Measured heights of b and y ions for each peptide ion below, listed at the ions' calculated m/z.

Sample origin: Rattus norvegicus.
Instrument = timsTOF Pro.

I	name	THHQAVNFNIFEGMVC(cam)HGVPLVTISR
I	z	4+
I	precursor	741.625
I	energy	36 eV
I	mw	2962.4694
mass/charge	Abund [%]	ion
1337.7358	7	y12
1238.6674	6	y11
1162.5752	15	b10
1145.5771	18	y20^2
1078.6367	20	y10
1049.4912	11	b9
1015.0215	17	y18^2
958.0001	17	y17^2
941.5778	15	y9
935.4482	17	b8
901.4580	74	y16^2
884.5564	25	y8
863.4119	3	b15^2
827.9238	40	y15^2
788.3798	34	b7
785.4880	71	y7
763.4025	31	y14^2
734.8918	30	y13^2
719.8467	23	b12^2
688.4352	15	y6
674.3369	59	b6
669.3715	35	y12^2
655.3254	34	b11^2
619.8373	15	y11^2
581.7913	55	b10^2
575.3511	28	y5
575.2685	20	b5
525.2492	100	b9^2
504.2314	32	b4
476.2827	17	y4
468.2278	52	b8^2
394.6935	28	b7^2
393.2476	57	y7^2
376.1728	20	b3
375.2350	12	y3
288.1379	54	b5^2
262.1510	25	y2
252.6193	42	b4^2
239.1139	33	b2
//

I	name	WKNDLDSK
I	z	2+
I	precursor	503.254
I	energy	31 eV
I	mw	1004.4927
mass/charge	Abund [%]	ion
819.4207	61	y7
772.3624	48	b6
691.3257	91	y6
577.2828	100	y5
544.2514	48	b4
462.2558	49	y4
349.1718	77	y3
315.1815	80	b2
//

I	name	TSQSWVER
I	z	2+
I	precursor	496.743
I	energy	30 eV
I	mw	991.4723
mass/charge	Abund [%]	ion
891.4319	24	y7
818.3679	23	b7
804.3999	91	y6
676.3413	100	y5
589.3093	30	y4
404.1776	24	b4
403.2299	34	y3
304.1616	28	y2
//

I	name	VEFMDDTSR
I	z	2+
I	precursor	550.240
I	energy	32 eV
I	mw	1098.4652
mass/charge	Abund [%]	ion
1000.4041	22	y8
871.3615	100	y7
724.2930	47	y6
622.2542	2	b5
593.2526	38	y5
478.2256	20	y4
376.1867	3	b3
363.1987	13	y3
262.1510	4	y2
229.1183	17	b2
//

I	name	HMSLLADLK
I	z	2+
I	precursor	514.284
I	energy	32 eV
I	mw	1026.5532
mass/charge	Abund [%]	ion
890.5016	41	y8
768.3709	53	b7
759.4611	50	y7
653.3439	40	b6
469.2228	44	b4
446.2609	76	y4
260.1969	100	y2
//